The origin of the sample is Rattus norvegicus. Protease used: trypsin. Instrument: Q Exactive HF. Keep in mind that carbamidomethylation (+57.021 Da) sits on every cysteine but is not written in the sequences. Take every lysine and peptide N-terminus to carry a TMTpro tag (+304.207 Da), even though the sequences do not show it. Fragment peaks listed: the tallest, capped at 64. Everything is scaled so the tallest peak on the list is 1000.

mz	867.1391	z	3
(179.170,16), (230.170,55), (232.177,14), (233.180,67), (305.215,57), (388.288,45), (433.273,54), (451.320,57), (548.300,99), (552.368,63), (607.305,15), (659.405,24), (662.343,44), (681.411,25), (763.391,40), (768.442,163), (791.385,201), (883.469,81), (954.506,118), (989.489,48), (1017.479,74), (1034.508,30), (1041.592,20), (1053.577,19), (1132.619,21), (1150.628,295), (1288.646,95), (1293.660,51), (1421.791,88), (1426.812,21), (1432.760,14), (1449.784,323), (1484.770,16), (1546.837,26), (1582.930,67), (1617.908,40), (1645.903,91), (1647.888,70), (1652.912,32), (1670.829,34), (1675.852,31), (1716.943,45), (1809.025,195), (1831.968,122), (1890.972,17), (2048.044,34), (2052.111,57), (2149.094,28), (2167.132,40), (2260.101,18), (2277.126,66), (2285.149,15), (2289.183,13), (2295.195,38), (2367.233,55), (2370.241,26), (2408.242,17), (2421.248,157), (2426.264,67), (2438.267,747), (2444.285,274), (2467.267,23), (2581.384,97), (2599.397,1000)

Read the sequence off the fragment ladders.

A precursor at m/z 867.1391 with charge 3+ means a neutral mass of 2598.395 Da.

Start at 19.018 (water plus a proton) and follow the y series from the C-terminus:
y1 451.320: +432.302 = K(+304.21)
y2 552.368: +101.048 = T
y3 681.411: +129.043 = E
y4 768.442: +87.031 = S
y5 883.469: +115.027 = D
y6 954.506: +71.037 = A
y7 1053.577: +99.071 = V
y8 1150.628: +97.051 = P
y9 1582.930: +432.302 = K(+304.21)
y11 1809.025: +226.095 = a gap that could be E + P
y13 2052.111: +243.086 = a gap that could be D + Q, or E + N, or G + W
y14 2167.132: +115.021 = D
Intact peptide (MH+) less the final y ion: 432.27 = Q with the terminal +304.21

b ions, from the N-terminus, starting at a proton (1.007):
b1 433.273: +432.266 = Q with the terminal +304.21
b2 548.300: +115.027 = D
b3 662.343: +114.043 = N
b4 791.385: +129.042 = E
b6 1017.479: +226.094 = a gap that could be E + P
b7 1449.784: +432.305 = K(+304.21)
b8 1546.837: +97.053 = P
b9 1645.903: +99.066 = V
b10 1716.943: +71.040 = A
b11 1831.968: +115.025 = D
b13 2048.044: +216.076 = a gap that could be D + T, or E + S
b14 2149.094: +101.050 = T
From the final b ion to the full peptide (MH+, water subtracted): 432.30 = K(+304.21)

These singly charged ions give only part of the sequence: QDNE[gap 226.094]KPVADSETK.

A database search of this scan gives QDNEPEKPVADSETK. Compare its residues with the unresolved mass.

- PE: calculated 226.095, observed 226.094
Peptide mass: 2598.396 Da (calculated).

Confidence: high, 99%
Peak annotations:
- 305.215: cleaved tag
- 433.273: b1
- 451.320: y1
- 548.300: b2
- 552.368: y2
- 659.405: internal-PEK
- 662.343: b3
- 681.411: y3
- 763.391: a4
- 768.442: y4
- 791.385: b4
- 883.469: y5
- 954.506: y6
- 989.489: a6
- 1017.479: b6
- 1053.577: y7
- 1132.619: y8-18
- 1150.628: y8
- 1421.791: a7
- 1432.760: b7-17
- 1449.784: b7
- 1546.837: b8
- 1582.930: y9
- 1617.908: a9
- 1645.903: b9
- 1716.943: b10
- 1809.025: y11
- 1831.968: b11
- 2048.044: b13
- 2052.111: y13
- 2149.094: b14
- 2167.132: y14
- 2599.397: parent